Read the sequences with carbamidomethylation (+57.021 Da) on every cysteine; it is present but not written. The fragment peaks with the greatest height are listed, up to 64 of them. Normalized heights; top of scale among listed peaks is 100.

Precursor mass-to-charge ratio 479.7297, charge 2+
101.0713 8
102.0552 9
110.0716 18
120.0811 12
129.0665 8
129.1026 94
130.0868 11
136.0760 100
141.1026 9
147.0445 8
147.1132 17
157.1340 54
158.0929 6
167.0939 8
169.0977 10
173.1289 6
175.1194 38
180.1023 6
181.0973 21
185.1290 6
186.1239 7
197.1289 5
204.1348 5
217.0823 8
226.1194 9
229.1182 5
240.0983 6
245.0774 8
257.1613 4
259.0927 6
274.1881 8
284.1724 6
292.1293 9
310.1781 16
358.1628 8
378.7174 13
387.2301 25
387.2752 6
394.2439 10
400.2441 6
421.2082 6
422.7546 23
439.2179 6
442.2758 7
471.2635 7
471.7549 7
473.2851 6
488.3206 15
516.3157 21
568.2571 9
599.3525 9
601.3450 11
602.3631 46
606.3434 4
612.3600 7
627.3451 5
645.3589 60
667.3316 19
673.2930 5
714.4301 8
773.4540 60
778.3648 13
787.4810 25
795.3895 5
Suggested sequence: YQVEEYK
Reliability: very strong
Calculated mass: 957.4444 Da | Precursor mass error: +0.5 ppm | Matched intensity: 33% | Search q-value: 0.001 | Protein match: PPM-type phosphatase domain-containing protein (A0A8R2LXC6) | Location: 960-966
Fragment assignments: 147.1132 = y1, 310.1781 = y2, 439.2179 = y3, 568.2571 = y4, 667.3316 = y5, 795.3895 = y6, 292.1293 = b2, 129.1026 = y1-18, 130.0868 = y1-17, 421.2082 = y3-18, 778.3648 = y6-17, 358.1628 = int VEE, 101.0713 = imm. Q, 102.0552 = imm. E, 136.0760 = imm. Y

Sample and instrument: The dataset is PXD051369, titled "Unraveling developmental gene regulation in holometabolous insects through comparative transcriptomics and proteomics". The origin of the sample is Bombyx mori. Sample conditions: material: whole animal; time: pupa, day 3 post-pupation; stage: pupa. enzyme=trypsin. Fragmentation was carried out by HCD, with Orbitrap Exploris 480 as the instrument.